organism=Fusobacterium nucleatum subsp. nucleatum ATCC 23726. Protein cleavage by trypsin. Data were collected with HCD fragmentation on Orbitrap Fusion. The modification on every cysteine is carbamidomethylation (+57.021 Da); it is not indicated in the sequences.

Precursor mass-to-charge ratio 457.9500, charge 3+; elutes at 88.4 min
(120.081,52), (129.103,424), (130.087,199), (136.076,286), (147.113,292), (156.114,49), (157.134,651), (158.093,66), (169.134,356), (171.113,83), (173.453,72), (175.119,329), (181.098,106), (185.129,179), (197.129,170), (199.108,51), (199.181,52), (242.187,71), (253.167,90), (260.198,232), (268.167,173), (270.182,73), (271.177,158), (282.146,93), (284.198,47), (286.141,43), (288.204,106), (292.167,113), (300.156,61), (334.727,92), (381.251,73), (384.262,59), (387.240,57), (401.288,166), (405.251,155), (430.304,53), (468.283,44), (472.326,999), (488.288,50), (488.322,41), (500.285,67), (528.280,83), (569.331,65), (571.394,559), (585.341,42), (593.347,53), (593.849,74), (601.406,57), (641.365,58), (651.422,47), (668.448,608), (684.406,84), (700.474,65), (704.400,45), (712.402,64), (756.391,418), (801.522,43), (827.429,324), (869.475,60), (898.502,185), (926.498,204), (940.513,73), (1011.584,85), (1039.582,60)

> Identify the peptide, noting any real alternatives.
#1 YKLPTTPVALLR (99%)

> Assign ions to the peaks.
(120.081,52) unassigned, (129.103,424) unassigned, (130.087,199) unassigned, (136.076,286) immonium Y, (147.113,292) unassigned, (156.114,49) unassigned, (157.134,651) unassigned, (158.093,66) y_1-NH3, (169.134,356) unassigned, (171.113,83) unassigned, (173.453,72) unassigned, (175.119,329) y_1, (181.098,106) unassigned, (185.129,179) unassigned, (197.129,170) unassigned, (199.108,51) unassigned, (199.181,52) unassigned, (242.187,71) unassigned, (253.167,90) unassigned, (260.198,232) unassigned, (268.167,173) internal PVA, (270.182,73) unassigned, (271.177,158) y_2-NH3, (282.146,93) internal PTT-H2O, (284.198,47) internal VAL, (286.141,43) unassigned, (288.204,106) y_2, (292.167,113) b_2, (300.156,61) internal PTT, (334.727,92) y_6 2+, (381.251,73) internal PVAL, (384.262,59) y_3-NH3, (387.240,57) b_3-H2O, (401.288,166) y_3, (405.251,155) b_3, (430.304,53) unassigned, (468.283,44) unassigned, (472.326,999) y_4, (488.288,50) unassigned, (488.322,41) unassigned, (500.285,67) unassigned, (528.280,83) unassigned, (569.331,65) unassigned, (571.394,559) y_5, (585.341,42) b_5-H2O, (593.347,53) unassigned, (593.849,74) unassigned, (601.406,57) unassigned, (641.365,58) unassigned, (651.422,47) y_6-NH3, (668.448,608) y_6, (684.406,84) unassigned, (700.474,65) unassigned, (704.400,45) b_6, (712.402,64) unassigned, (756.391,418) unassigned, (801.522,43) unassigned, (827.429,324) unassigned, (869.475,60) unassigned, (898.502,185) unassigned, (926.498,204) unassigned, (940.513,73) unassigned, (1011.584,85) unassigned, (1039.582,60) unassigned

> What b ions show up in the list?
b2, b3 and b6.